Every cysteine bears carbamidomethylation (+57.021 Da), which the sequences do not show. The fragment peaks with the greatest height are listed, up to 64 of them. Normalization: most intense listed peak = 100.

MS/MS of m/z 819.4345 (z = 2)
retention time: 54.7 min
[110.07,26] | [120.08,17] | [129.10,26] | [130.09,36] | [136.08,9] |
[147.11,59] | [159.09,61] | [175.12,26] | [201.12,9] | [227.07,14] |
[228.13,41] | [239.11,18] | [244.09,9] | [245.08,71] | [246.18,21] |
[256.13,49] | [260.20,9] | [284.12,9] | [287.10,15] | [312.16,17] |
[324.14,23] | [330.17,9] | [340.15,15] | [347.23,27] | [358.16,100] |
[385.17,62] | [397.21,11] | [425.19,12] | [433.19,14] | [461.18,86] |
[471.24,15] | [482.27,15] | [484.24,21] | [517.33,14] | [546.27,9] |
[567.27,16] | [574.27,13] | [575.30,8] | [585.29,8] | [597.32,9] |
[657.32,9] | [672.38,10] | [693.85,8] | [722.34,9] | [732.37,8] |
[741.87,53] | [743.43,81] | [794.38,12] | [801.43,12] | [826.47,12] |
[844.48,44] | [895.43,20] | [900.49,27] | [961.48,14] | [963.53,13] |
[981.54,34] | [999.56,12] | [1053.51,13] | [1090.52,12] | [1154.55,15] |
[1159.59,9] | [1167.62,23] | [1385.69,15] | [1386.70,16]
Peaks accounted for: 110.07 -> imm(H) | 129.10 -> y1-H2O | 130.09 -> y1-NH3 | 147.11 -> y1 | 159.09 -> imm(W) | 201.12 -> int. IS | 227.07 -> b2-H2O | 239.11 -> int. HT | 245.08 -> b2 | 260.20 -> y2 | 284.12 -> int. PEG | 324.14 -> int. WH | 330.17 -> a3 | 340.15 -> b3-H2O | 347.23 -> y3 | 358.16 -> b3 | 385.17 -> int. TPEG | 397.21 -> int. PEGI | 425.19 -> int. WHT | 471.24 -> b4 | 482.27 -> y9-H2O++ | 484.24 -> int. PEGIS | 517.33 -> y5 | 657.32 -> b5 | 743.43 -> y7 | 794.38 -> b6 | 826.47 -> y8-H2O | 844.48 -> y8 | 895.43 -> b7 | 963.53 -> y9-H2O | 981.54 -> y9 | 1167.62 -> y10
Proposed sequence: EDLIWHTPEGISIK
Probability correct: 99%
Mods: none | Calculated mass: 1636.8461 Da | Error: +5.1 ppm | Cleavages seen: 10 of 13 | Protein match: Methylmalonyl-CoA mutase, mitochondrial (MMUT, P22033) | Species: Homo sapiens | Neutral mass: 1636.854 Da

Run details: Biological source: Homo sapiens. The sample: clinical group: histologically normal; time: adult; material: kidney; extract: basic reversed-phase peptide fractionation; method: basic reversed-phase fractionation, LTQ Orbitrap Velos; fraction: 12. How were the ions fragmented? By HCD.